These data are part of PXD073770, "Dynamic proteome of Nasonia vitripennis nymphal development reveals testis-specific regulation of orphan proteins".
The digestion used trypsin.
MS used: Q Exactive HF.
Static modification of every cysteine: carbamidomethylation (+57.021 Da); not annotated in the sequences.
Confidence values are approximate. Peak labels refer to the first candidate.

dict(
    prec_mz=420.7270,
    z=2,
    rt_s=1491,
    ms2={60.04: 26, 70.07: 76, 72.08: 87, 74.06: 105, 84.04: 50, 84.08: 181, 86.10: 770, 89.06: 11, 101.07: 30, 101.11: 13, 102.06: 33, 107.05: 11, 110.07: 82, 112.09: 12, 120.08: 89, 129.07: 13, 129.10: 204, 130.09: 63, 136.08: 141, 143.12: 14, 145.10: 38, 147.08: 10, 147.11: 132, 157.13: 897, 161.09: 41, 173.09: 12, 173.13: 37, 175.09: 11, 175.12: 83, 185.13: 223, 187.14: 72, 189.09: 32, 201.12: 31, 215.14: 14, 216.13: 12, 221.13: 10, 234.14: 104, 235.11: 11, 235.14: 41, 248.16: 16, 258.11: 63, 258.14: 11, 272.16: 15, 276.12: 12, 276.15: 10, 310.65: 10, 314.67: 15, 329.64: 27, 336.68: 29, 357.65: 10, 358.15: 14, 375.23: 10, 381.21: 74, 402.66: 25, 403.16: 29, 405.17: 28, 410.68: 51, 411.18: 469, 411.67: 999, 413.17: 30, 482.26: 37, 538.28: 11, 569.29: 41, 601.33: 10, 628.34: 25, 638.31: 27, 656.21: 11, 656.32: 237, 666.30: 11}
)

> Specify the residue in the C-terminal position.
K (lysine).

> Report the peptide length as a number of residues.
Its length is 8 residues.

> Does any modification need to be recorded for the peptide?
The answer is no.

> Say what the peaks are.
147.11: y1, 234.14: y2, 381.21: y3, 482.26: y4, 569.29: y5, 656.32: y6, 185.13: b2, 272.16: b3, 129.10: y1-H2O, 130.09: y1-NH3, 216.13: y2-H2O, 638.31: y6-H2O, 157.13: a2, 161.09: ST-CO internal, 173.13: LS-CO internal, 189.09: ST internal, 201.12: LS internal, 235.11: FS internal, 258.11: SST-H2O internal, 276.12: SST internal, 60.04: imm S, 74.06: imm T, 84.08: imm K-NH3, 86.10: imm L/I, 101.11: imm K, 120.08: imm F

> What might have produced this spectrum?
ALSSTFSK - confident, 99%

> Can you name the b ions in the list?
b2 and b3.

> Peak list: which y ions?
y1, y2, y3, y4, y5 and y6.

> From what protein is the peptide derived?
Transferrin (A0A7M7QMN1), residues 181 to 188.